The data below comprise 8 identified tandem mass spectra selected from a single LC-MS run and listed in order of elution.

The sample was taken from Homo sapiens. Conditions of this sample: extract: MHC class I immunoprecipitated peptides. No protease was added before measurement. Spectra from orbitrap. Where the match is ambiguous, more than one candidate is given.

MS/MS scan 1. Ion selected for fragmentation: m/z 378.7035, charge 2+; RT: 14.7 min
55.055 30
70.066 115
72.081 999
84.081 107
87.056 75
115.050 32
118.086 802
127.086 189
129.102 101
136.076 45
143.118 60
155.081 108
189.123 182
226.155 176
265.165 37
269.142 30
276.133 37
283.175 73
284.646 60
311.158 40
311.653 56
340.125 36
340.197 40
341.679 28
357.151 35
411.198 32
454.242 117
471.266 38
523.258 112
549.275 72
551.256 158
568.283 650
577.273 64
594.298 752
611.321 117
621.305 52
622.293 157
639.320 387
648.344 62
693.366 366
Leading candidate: GPKGGGNAV
Estimated probability: 99%
Theoretical neutral mass: 755.3926 Da; Taxon: Homo sapiens
Labelled peaks:
m/z 118.086: y1 +V
m/z 189.123: y2 +A
m/z 155.081: b2 +GP
m/z 283.175: b3 +K
m/z 340.197: b4 +G
m/z 454.242: b6 +GG
m/z 568.283: b7 +N
m/z 284.646: b7 2+
m/z 639.320: b8 +A
m/z 341.679: y8-NH3 2+
m/z 265.165: b3-H2O
m/z 551.256: b7-NH3
m/z 276.133: b7-NH3 2+
m/z 621.305: b8-H2O
m/z 622.293: b8-NH3
m/z 311.158: b8-H2O 2+
m/z 311.653: b8-NH3 2+
m/z 127.086: a2
m/z 611.321: a8
m/z 115.050: internal-GG
m/z 226.155: internal-PK
m/z 70.066: immonium P
m/z 72.081: immonium V
m/z 84.081: immonium K-NH3
m/z 87.056: immonium N

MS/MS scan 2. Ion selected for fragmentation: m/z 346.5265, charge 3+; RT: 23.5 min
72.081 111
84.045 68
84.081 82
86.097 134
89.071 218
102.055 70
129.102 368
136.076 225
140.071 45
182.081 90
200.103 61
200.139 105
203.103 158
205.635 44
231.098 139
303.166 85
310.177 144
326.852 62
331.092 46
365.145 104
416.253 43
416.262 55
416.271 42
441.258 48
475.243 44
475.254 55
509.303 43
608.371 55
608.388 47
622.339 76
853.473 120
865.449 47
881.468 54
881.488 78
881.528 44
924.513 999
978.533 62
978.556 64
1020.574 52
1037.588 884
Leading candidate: AQTEVAKKY
Estimated probability: 90%
Theoretical neutral mass: 1036.5553 Da; Taxon: Homo sapiens
Labelled peaks:
m/z 182.081: y1 +Y
m/z 310.177: y2 +K
m/z 509.303: y4 +AK
m/z 608.371: y5 +V
m/z 200.103: b2 +AQ
m/z 475.254: y8-NH3 2+
m/z 72.081: immonium V
m/z 84.045: immonium E-H2O
m/z 84.081: immonium K-NH3
m/z 102.055: immonium E
m/z 136.076: immonium Y

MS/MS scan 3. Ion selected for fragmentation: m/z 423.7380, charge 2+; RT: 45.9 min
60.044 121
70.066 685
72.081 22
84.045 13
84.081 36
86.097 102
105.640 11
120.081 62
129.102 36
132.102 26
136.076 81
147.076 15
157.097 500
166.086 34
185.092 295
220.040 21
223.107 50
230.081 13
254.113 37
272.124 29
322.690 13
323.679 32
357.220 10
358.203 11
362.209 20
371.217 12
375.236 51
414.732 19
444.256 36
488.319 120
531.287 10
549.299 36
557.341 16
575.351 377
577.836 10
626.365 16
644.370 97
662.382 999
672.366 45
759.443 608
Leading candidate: SPSSIRSL
Estimated probability: 99%
Theoretical neutral mass: 845.4607 Da; Taxon: Homo sapiens
Labelled peaks:
m/z 132.102: y1 +L
m/z 375.236: y3 +RS
m/z 488.319: y4 +I
m/z 575.351: y5 +S
m/z 662.382: y6 +S
m/z 185.092: b2 +SP
m/z 272.124: b3 +S
m/z 557.341: y5-H2O
m/z 644.370: y6-H2O
m/z 322.690: y6-H2O 2+
m/z 371.217: y7-H2O 2+
m/z 254.113: b3-H2O
m/z 60.044: a1
m/z 157.097: a2
m/z 414.732: precursor-H2O 2+
m/z 444.256: internal-SSIR
m/z 70.066: immonium P
m/z 86.097: immonium L/I

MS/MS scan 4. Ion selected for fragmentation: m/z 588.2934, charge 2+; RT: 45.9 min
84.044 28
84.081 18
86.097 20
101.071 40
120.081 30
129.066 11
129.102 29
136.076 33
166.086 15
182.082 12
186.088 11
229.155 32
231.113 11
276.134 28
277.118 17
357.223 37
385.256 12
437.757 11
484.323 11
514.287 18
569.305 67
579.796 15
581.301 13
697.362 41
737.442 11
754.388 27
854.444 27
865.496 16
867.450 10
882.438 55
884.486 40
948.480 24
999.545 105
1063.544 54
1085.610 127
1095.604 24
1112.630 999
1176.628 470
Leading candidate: RISPDQGQQF
Estimated probability: 90%
Theoretical neutral mass: 1174.5731 Da; Taxon: Homo sapiens
Labelled peaks:
m/z 166.086: y1 +F
m/z 357.223: b3 +RIS
m/z 569.305: b5 +PD
m/z 697.362: b6 +Q
m/z 754.388: b7 +G
m/z 882.438: b8 +Q
m/z 276.134: y2-H2O
m/z 277.118: y2-NH3
m/z 854.444: a8
m/z 84.044: immonium Q-NH3
m/z 86.097: immonium L/I
m/z 101.071: immonium Q
m/z 120.081: immonium F

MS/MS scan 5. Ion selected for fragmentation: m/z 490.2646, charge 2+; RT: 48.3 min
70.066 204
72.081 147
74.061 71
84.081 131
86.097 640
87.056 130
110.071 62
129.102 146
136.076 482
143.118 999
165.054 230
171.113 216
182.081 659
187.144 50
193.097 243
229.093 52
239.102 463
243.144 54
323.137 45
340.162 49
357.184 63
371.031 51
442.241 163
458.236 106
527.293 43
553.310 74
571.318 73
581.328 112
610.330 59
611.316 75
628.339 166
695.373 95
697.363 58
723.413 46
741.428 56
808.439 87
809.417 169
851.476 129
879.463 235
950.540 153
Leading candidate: GLNNKTIGY
Estimated probability: 99%
Theoretical neutral mass: 978.5134 Da; Taxon: Homo sapiens
Labelled peaks:
m/z 182.081: y1 +Y
m/z 239.102: y2 +G
m/z 581.328: y5 +KTI
m/z 695.373: y6 +N
m/z 809.417: y7 +N
m/z 171.113: b2 +GL
m/z 527.293: b5 +NNK
m/z 628.339: b6 +T
m/z 741.428: b7 +I
m/z 610.330: b6-H2O
m/z 611.316: b6-NH3
m/z 723.413: b7-H2O
m/z 143.118: a2
m/z 229.093: internal-NN
m/z 243.144: internal-NK
m/z 458.236: internal-NNKT
m/z 74.061: immonium T
m/z 84.081: immonium K-NH3
m/z 86.097: immonium L/I
m/z 87.056: immonium N
m/z 136.076: immonium Y

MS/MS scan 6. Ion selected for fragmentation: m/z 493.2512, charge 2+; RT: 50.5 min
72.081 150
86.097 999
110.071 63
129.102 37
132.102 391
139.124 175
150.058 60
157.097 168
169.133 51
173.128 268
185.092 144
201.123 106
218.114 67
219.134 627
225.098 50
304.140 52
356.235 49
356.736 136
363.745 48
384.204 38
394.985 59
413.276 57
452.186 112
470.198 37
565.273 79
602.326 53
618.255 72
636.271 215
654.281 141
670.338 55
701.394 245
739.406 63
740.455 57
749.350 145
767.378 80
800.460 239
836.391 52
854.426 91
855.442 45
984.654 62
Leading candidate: SPHSGSTISI
Estimated probability: 90%
Theoretical neutral mass: 984.4876 Da; Taxon: Homo sapiens
Labelled peaks:
m/z 132.102: y1 +I
m/z 219.134: y2 +S
m/z 185.092: b2 +SP
m/z 654.281: b7
m/z 201.123: y2-H2O
m/z 304.140: b3-H2O
m/z 636.271: b7-H2O
m/z 836.391: b9-H2O
m/z 157.097: a2
m/z 225.098: internal-HS
m/z 86.097: immonium L/I
m/z 110.071: immonium H

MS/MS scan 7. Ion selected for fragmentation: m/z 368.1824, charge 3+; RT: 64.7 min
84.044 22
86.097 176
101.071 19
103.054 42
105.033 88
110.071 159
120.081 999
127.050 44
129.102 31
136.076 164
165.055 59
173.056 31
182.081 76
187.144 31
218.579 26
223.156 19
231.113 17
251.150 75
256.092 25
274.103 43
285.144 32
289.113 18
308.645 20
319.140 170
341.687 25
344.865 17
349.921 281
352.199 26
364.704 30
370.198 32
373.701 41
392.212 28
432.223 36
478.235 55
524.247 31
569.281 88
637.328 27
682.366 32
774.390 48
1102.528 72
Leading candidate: FGDTLHIHY
Estimated probability: 99%
Theoretical neutral mass: 1101.5243 Da; Taxon: Homo sapiens
Labelled peaks:
m/z 182.081: y1 +Y
m/z 319.140: y2 +H
m/z 432.223: y3 +I
m/z 569.281: y4 +H
m/z 285.144: y4 2+
m/z 682.366: y5 +L
m/z 341.687: y5 2+
m/z 392.212: y6 2+ +T
m/z 478.235: y8 2+ +GD
m/z 1102.528: precursor
m/z 173.056: internal-GD
m/z 223.156: internal-LH-CO
m/z 251.150: internal-LH
m/z 256.092: internal-GDT-H2O
m/z 274.103: internal-GDT
m/z 352.199: internal-TLH
m/z 86.097: immonium L/I
m/z 110.071: immonium H
m/z 120.081: immonium F
m/z 136.076: immonium Y

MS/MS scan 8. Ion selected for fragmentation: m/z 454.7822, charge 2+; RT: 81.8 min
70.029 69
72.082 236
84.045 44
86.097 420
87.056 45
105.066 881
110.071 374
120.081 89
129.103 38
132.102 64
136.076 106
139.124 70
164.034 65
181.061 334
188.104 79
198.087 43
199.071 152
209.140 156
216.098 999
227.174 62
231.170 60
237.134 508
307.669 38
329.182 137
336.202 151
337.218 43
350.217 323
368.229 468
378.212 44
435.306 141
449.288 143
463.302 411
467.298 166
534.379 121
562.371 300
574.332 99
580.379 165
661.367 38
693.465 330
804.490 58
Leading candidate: SQLLVHVL
Estimated probability: 99%
Theoretical neutral mass: 907.5491 Da; Taxon: Homo sapiens
Labelled peaks:
m/z 132.102: y1 +L
m/z 231.170: y2 +V
m/z 368.229: y3 +H
m/z 467.298: y4 +V
m/z 580.379: y5 +L
m/z 693.465: y6 +L
m/z 216.098: b2 +SQ
m/z 329.182: b3 +L
m/z 350.217: y3-H2O
m/z 449.288: y4-H2O
m/z 804.490: y7-NH3
m/z 198.087: b2-H2O
m/z 199.071: b2-NH3
m/z 661.367: b6-NH3
m/z 188.104: a2
m/z 209.140: internal-VH-CO
m/z 227.174: internal-LL
m/z 237.134: internal-VH
m/z 336.202: internal-VHV
m/z 463.302: internal-LLVH
m/z 72.082: immonium V
m/z 84.045: immonium Q-NH3
m/z 86.097: immonium L/I
m/z 110.071: immonium H